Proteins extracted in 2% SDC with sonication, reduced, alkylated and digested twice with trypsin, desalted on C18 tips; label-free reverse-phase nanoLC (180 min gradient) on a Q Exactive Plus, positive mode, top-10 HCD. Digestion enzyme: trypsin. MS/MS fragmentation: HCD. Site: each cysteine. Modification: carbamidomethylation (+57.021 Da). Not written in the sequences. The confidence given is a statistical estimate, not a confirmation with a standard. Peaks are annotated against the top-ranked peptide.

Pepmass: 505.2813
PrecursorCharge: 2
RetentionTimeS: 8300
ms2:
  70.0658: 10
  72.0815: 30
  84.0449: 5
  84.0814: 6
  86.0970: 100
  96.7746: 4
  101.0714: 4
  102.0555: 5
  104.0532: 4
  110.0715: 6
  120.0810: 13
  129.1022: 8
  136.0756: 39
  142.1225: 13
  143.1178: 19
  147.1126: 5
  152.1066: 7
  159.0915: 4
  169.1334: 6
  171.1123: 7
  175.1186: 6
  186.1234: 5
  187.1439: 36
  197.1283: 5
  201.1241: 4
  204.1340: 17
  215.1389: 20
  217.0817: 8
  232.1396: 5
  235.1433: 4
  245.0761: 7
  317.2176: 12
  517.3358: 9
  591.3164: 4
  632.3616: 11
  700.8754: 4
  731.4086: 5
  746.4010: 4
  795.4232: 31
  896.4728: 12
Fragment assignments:
- immonium K-NH3, 84.0814
- immonium L/I, 86.0970
- y1-H2O, 129.1022
- immonium Y, 136.0756
- internal LG-CO, 143.1178
- y1, 147.1126
- internal LG, 171.1123
- y2-H2O, 186.1234
- a2, 187.1439
- b2-H2O, 197.1283
- internal SI, 201.1241
- y2, 204.1340
- b2, 215.1389
- y3, 317.2176
- y5, 517.3358
- y6, 632.3616
- y7, 795.4232
- y8, 896.4728
Possible identities: {"LTYDSILGK": "99%"}
Chemical formula: C46H76N10O15
Precursor error: -1.1 ppm
Intensity explained: 69%
Precursor neutral mass: 1008.548 Da
Residues whose order the peaks leave open: S5-I6